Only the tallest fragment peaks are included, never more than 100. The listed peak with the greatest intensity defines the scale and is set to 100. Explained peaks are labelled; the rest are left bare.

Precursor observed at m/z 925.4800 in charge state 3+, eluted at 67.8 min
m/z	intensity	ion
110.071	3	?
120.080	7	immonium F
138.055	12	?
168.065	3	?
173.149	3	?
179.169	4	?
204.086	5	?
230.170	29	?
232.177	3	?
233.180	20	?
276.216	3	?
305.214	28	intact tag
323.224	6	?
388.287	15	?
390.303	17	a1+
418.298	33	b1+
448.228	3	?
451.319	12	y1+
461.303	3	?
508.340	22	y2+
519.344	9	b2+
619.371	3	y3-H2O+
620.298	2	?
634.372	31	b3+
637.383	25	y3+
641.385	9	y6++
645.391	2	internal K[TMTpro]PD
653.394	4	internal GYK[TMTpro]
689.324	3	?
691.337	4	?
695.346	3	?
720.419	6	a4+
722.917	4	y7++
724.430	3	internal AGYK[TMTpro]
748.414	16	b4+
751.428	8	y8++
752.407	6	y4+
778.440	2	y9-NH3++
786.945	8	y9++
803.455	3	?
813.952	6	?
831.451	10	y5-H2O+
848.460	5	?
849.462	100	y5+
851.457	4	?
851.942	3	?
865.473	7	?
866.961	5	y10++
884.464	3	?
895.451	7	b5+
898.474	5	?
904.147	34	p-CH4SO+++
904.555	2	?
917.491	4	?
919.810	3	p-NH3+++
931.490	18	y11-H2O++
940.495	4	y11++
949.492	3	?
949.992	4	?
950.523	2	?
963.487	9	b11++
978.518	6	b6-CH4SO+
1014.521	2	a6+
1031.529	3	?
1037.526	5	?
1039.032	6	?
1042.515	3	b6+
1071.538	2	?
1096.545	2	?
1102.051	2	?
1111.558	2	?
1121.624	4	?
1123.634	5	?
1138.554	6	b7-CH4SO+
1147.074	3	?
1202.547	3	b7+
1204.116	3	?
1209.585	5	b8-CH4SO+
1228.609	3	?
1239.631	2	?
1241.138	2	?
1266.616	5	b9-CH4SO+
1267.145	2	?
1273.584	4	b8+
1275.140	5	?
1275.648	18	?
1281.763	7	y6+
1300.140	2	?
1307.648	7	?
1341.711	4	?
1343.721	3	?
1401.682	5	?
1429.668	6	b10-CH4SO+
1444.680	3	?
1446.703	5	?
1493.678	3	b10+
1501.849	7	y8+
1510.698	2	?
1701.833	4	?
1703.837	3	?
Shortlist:
1. [TMTpro]-ITDNM[Oxidation]FC[Carbamidomethyl]AGYK[TMTpro]PDEGK[TMTpro], 99%
Modified residues: a TMTpro tag on the N-terminus, oxidation on M5, carbamidomethylation on C7, a TMTpro tag on K11 and a TMTpro tag on K16
Elemental formula: C103[13C]21H195N23[15N]6O37S2
Precursor error: -2.0 ppm
Matched intensity: 64%
Cleavages seen: 15 of 15
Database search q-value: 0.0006

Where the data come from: Sample source (organism): Homo sapiens. Digestion was done with trypsin. Mass spectrometer Orbitrap Exploris 480, fragmentation HCD.